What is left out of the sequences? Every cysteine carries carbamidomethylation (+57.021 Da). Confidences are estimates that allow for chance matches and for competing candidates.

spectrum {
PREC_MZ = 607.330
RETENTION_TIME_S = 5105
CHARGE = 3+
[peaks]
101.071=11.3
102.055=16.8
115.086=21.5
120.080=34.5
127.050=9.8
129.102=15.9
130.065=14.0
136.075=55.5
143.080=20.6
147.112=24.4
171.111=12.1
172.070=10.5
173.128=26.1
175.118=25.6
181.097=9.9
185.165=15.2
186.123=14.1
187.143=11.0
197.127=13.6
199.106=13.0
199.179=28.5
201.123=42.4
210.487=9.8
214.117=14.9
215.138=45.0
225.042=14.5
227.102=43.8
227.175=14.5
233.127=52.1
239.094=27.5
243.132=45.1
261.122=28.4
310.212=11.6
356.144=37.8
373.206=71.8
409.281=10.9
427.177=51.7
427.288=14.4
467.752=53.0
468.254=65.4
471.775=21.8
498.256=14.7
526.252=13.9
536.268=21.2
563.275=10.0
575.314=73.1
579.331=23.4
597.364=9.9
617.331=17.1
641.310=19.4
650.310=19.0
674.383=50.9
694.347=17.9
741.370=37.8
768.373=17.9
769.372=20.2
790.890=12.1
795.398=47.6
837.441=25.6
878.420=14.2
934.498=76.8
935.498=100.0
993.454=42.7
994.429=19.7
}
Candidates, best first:
  ILTVISTVDDLNYPEK (99%)
Modified residues: none
Calculated monoisotopic mass: 1818.9615 Da
Bonds covered: 9 of 15
Protein's organism: Marchantia polymorpha
Neutral mass: 1818.968 Da
Peak assignments:
- 102.06: imm. E
- 129.10: y1-H2O+
- 130.07: y2-NH3++
- 136.08: imm. Y
- 147.11: y1+
- 199.18: a2+
- 227.18: b2+
- 310.21: b3-H2O+
- 373.21: y3+
- 409.28: b4-H2O+
- 427.29: b4+
- 498.26: y13+++
- 536.27: y4+
- 650.31: y5+
- 878.42: y7+
- 993.45: y8+

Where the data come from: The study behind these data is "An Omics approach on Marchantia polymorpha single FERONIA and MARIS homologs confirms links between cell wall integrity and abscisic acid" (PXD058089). The material is from Marchantia polymorpha. Sample conditions: run type: fraction series; material: thallus with rhizoids; pooled conditions: Tak-1, Tak-2, Mpfer-1, Mpmri-1; extract: strong cation exchange fractionation; fraction: SCX fraction 5. Protein cleavage by trypsin. The instrument was Q Exactive Plus, and the fragmentation method was HCD.